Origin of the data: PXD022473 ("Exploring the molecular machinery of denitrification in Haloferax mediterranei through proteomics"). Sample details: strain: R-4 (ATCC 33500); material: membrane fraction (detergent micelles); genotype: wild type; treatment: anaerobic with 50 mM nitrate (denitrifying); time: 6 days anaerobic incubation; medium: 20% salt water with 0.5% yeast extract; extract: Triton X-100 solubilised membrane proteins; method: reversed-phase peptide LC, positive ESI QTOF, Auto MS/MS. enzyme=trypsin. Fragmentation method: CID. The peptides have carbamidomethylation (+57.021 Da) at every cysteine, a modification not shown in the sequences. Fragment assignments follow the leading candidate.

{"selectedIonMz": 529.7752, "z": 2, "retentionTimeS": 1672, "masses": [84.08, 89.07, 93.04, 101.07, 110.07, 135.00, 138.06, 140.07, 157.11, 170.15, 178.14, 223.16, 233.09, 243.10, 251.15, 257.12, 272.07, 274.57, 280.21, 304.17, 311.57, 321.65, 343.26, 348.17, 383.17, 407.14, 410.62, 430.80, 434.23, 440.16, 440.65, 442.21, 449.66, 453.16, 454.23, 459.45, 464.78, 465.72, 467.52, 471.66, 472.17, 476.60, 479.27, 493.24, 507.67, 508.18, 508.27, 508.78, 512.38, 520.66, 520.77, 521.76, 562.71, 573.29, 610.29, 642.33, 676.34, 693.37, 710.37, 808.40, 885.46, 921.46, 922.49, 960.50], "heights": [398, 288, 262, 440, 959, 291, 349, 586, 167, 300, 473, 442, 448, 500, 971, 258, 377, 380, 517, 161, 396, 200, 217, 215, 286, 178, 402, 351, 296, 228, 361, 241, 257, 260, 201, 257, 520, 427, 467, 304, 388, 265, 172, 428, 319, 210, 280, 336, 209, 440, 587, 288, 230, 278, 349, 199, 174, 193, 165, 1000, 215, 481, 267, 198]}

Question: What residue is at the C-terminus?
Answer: That is arginine (R).

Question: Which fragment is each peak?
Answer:
808.40	y6
251.15	b2
110.07	imm H
520.77	precursor-H2O++
921.46	y7
223.16	a2
348.17	b3-H2O
642.33	b5
693.37	y5
676.34	y5-NH3
157.11	y1-H2O

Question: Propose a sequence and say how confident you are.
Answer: {"HLDYLQNR": "high, 98%"}

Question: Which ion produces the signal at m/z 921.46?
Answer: At m/z 921.46 the ion is y7, which denotes the last 7 residues (LDYLQNR), charge 1+.

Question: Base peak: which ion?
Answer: Assignment for m/z 808.40: y6, i.e. the last 6 residues (DYLQNR), charge 1+.